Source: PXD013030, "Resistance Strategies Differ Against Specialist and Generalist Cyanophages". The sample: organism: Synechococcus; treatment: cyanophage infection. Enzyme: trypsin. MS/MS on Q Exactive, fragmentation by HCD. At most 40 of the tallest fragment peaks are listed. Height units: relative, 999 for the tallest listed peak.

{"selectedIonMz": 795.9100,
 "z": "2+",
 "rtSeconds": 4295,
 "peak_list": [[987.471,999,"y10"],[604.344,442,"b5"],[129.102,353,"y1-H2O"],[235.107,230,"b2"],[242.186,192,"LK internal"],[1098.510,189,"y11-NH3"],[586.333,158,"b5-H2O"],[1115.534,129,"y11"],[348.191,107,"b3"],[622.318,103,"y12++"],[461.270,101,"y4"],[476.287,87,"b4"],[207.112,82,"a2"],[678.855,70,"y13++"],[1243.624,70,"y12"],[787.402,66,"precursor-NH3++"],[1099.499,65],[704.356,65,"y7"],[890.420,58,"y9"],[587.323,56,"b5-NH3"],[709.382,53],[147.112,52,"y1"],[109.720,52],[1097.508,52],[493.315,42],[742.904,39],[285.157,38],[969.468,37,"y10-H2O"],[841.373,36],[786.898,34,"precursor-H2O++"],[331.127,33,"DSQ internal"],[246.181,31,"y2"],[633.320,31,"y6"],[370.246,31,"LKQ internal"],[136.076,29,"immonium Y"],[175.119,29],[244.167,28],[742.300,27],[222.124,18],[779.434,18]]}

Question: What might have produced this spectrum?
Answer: AYLKQPGEAGDSQVK
Reliability: 0.99

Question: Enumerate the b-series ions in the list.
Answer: b2, b3, b4 and b5.

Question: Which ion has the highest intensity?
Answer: The peak at m/z 987.471 is the ion y10, which here means the last 10 residues (PGEAGDSQVK), charge 1+.